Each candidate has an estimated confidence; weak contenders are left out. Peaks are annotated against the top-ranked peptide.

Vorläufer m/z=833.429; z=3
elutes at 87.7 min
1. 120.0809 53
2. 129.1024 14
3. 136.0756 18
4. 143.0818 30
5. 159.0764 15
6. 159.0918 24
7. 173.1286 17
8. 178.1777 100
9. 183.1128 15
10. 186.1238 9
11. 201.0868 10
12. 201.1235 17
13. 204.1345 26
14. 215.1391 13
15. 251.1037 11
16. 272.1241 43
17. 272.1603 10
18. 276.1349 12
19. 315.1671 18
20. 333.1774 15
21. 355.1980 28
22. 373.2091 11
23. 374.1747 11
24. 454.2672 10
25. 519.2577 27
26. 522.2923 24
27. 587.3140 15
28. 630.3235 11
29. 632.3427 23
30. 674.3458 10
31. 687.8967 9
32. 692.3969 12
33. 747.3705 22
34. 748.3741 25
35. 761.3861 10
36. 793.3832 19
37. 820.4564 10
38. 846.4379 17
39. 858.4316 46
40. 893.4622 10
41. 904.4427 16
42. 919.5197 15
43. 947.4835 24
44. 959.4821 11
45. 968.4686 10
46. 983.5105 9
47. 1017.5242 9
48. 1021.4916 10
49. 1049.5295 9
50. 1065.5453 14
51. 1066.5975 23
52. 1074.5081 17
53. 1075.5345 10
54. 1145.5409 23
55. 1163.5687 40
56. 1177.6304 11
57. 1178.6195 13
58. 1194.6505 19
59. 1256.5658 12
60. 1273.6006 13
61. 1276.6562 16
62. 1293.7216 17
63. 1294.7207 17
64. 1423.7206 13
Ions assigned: y2 +GK = 204.1345; y3 +E = 333.1774; y4 +W = 519.2577; y5 +L = 632.3427; y6 +D = 747.3705; y9 +QTV = 1075.5345; b2 +AA = 143.0818; b3 +E = 272.1241; b8 = 846.4379; b11 +TTD = 1163.5687; b12 +I = 1276.6562; b13 +F = 1423.7206; y1-H2O = 129.1024; y2-H2O = 186.1238; y3-H2O = 315.1671; b12-NH3^2 = 630.3235; imm. F = 120.0809; imm. Y = 136.0756; imm. W = 159.0918
Candidate peptides:
1. AAEVYGVRTTDIFQTVDLWEGK | 0.99
Modifications: none
Calculated mass: 2497.2489 Da
Matched intensity: 36%
Backbone bonds with an ion: 11 of 21
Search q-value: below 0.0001
Taxon: Mus musculus
Observed mass: 2497.265 Da

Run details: Proteins reduced (DTT), alkylated (iodoacetamide), trypsin digested twice, desalted on C18/HLB; intact glycopeptides enriched by Oasis MAX and/or ZIC-HILIC in different orders; some treated with exoglycosidases; LC-MS/MS on Orbitrap Fusion Lumos with stepped collision energy. The protease here was trypsin. The instrument was Orbitrap Fusion Lumos, and the fragmentation method was HCD.